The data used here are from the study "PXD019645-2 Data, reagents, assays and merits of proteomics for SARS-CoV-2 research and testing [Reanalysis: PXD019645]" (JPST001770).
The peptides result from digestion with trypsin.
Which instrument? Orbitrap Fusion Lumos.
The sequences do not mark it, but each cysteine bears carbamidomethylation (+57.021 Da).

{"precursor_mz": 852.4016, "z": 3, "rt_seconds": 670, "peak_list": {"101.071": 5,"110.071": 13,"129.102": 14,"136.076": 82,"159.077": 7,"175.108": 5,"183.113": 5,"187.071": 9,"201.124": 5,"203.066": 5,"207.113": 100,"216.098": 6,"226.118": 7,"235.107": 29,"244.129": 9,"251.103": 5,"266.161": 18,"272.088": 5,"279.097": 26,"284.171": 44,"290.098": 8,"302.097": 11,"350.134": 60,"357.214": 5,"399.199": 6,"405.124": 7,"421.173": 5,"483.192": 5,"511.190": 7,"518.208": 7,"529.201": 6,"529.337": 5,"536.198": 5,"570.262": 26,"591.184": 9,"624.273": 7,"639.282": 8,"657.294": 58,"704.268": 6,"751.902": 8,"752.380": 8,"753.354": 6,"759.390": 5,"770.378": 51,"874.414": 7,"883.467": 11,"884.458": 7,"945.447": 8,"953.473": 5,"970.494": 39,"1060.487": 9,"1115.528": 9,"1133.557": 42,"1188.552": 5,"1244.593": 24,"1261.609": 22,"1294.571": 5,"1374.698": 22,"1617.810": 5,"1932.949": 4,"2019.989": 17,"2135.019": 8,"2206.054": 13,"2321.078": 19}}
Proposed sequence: AYDADSSDIDKLQYSILSGNDHK (confidence 99%)
Modifications: none | Monoisotopic mass: 2554.1823 Da | Mass error: +0.2 ppm | Explained intensity: 87% | Order taken from the database: A1-Y2, S7-I9, G19-N20, H22-K23
Ions assigned: 284.171: y2; 399.199: y3; 570.262: y5; 657.294: y6; 770.378: y7; 883.467: y8; 970.494: y9; 1133.557: y10; 1261.609: y11; 1374.698: y12; 751.902: y13++; 1617.810: y14; 1932.949: y17; 2019.989: y18; 2135.019: y19; 2206.054: y20; 2321.078: y21; 235.107: b2; 350.134: b3; 421.173: b4; 536.198: b5; 1294.571: b12; 129.102: y1-H2O; 266.161: y2-H2O; 639.282: y6-H2O; 753.354: y7-NH3; 953.473: y9-NH3; 1244.593: y11-NH3; 207.113: a2; 159.077: internal DA-CO; 183.113: internal SI-H2O; 187.071: internal DA; 201.124: internal SI; 203.066: internal DS; 244.129: internal DK; 251.103: internal YS; 272.088: internal DSS-H2O; 279.097: internal YD; 290.098: internal DSS; 302.097: internal DAD; 357.214: internal IDK; 405.124: internal DSSD; 101.071: imm. Q; 110.071: imm. H; 136.076: imm. Y